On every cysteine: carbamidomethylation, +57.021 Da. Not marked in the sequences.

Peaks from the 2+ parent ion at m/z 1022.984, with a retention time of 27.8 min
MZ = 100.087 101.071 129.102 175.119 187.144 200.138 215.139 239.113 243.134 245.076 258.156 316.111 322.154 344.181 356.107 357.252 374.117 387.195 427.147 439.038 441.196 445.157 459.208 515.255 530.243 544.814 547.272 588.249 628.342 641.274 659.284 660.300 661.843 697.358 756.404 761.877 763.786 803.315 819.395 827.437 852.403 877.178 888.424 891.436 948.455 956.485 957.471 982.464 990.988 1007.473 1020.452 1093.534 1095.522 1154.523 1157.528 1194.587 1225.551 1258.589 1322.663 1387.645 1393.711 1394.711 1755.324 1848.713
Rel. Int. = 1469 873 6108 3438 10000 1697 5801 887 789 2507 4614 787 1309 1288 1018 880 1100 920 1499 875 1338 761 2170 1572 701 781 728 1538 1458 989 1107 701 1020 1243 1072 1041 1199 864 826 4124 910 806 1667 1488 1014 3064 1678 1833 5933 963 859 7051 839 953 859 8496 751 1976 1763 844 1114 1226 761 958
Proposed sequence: TLEDEAKTHEAQIQEM(ox)R - 99%
Modified residues: oxidation on M16; Calculated monoisotopic mass: 2043.9531 Da; Intensity explained: 66%; Bonds covered: 11 of 16; Neutral mass: 2043.953 Da
Annotated peaks:
187.144: a2
1194.587: y10-CH4SO
1093.534: y9-CH4SO
990.988: parent-CH4SO²⁺
215.139: b2
258.156: y2-CH4SO
827.437: y7-CH4SO
175.119: y1
459.208: b4
1258.589: y10
888.424: b8
515.255: y4-CH4SO
588.249: b5
891.436: y7
628.342: y5-CH4SO
441.196: b4-H2O
322.154: y2
344.181: b3
1394.711: y12-CH4SO+i
1393.711: y12-CH4SO
659.284: b6
374.117: int. EDE
756.404: y6-CH4SO
356.107: int. EDE-H2O
641.274: b6-H2O
1007.473: b9-H2O
1154.523: b10
387.195: y3-CH4SO
101.071: Imm-Q
1157.528: y9
316.111: int. DEA
445.157: int. EDEA
1225.551: b11

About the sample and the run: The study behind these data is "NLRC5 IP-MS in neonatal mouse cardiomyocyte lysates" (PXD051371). Taxon: Mus musculus. Neonatal mouse cardiomyocyte lysates were immunoprecipitated with an anti-NLRC5 antibody or control IgG to identify NLRC5-interacting proteins. Runs appear to come from two cell conditions, likely a negative control and NLRC5 overexpression. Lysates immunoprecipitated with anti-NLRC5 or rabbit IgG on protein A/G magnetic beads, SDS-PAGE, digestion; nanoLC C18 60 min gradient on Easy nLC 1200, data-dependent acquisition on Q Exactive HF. enzyme=trypsin. MS instrument: Q Exactive HF | fragmentation: HCD.